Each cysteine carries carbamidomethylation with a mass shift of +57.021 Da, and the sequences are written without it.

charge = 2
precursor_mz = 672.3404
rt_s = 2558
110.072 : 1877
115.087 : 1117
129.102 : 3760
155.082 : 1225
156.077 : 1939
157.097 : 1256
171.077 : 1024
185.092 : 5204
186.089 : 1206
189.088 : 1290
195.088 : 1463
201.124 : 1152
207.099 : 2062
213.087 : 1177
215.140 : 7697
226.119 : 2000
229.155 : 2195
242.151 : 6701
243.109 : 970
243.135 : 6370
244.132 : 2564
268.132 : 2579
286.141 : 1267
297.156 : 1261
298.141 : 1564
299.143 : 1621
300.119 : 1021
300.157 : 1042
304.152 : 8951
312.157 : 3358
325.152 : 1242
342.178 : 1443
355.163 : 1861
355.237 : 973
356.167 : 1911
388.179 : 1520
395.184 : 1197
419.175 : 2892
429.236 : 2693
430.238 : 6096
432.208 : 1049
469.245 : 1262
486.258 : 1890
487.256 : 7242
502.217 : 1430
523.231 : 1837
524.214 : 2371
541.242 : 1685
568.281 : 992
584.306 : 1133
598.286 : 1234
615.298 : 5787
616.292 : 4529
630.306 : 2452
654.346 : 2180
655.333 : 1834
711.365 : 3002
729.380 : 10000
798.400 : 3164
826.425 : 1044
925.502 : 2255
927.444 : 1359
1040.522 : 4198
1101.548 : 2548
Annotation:
y2 +ST	207.099
y3 +P	304.152
y4 +D	419.175
y6 +PV	615.298
y11	1101.548
b2 +IE	243.135
b3 +G	300.157
b5 +SD	502.217
b6 +K	630.306
b7 +V	729.380
b8 +P	826.425
b9 +V	925.502
b10 +D	1040.522
y2-H2O	189.088
y3-H2O	286.141
b7-H2O	711.365
a2	215.140
int DPS	300.119
int PVD	312.157
Best hit: IEGSDKVPVDPST
Probability correct: 0.99
Alternative assignments: none in contention
Modifications: none
Mass error: +3.4 ppm
Explained intensity: 42%
Bonds covered: 9 of 12
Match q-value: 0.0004
Protein match: Gelsolin (gsna, A0A8M9P366)
Measured neutral mass: 1342.666 Da
Cleavage: one end was not made by the enzyme
Residues the ladder does not order: I1-E2, S4-D5, S12-T13

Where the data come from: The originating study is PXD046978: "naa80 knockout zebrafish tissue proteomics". Taxonomy: Danio rerio. Protein digestion was performed with trypsin. Fragmentation by HCD; spectra measured on Orbitrap Exploris 480.